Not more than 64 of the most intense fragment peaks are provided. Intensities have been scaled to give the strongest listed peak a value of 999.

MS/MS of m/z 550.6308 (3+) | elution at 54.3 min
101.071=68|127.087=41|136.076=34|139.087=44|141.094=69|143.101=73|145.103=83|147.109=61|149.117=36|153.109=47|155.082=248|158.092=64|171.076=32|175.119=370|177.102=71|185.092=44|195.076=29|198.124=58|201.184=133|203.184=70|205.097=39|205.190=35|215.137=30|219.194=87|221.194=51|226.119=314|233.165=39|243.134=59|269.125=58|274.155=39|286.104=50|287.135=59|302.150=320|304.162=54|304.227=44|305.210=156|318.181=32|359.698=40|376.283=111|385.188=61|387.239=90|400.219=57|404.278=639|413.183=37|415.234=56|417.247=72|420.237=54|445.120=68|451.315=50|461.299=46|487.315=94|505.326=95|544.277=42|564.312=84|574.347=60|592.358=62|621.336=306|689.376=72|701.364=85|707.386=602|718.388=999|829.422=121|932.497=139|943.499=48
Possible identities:
#1 (+304.21)-VTSDPQPGFLER [very high, 99%]
Share of listed intensity explained: 79% | Bond coverage: 10 of 11 | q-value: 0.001 | Residues the ladder does not order: P5-Q6
Labelled peaks:
- 101.071: Imm-Q
- 127.087: internal-PG-CO
- 155.082: internal-PG
- 158.092: y1-NH3
- 175.119: y1
- 177.102: internal-GF-CO
- 198.124: internal-PQ-CO
- 205.097: internal-GF
- 215.137: internal-LE-CO
- 226.119: internal-PQ
- 243.134: internal-LE
- 287.135: y2-NH3
- 302.150: internal-PGF
- 304.162: y2
- 305.210: intact tag
- 318.181: internal-GFL
- 359.698: y6²⁺
- 376.283: a1
- 400.219: y3-NH3
- 404.278: b1
- 415.234: internal-PGFL
- 417.247: y3
- 487.315: b2-H2O
- 505.326: b2
- 544.277: internal-PGFLE
- 564.312: y4
- 574.347: b3-H2O
- 592.358: b3
- 621.336: y5
- 689.376: b4-H2O
- 701.364: y6-NH3
- 707.386: b4
- 718.388: y6
- 829.422: y7-NH3
- 932.497: b6
- 943.499: y8

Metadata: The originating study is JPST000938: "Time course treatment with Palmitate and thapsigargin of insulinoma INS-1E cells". The sample is from Rattus rattus. Experimental condition: material: INS-1E insulinoma cells; strain: INS-1E. The peptides result from digestion with trypsin. Acquired on LTQ Orbitrap Velos with HCD.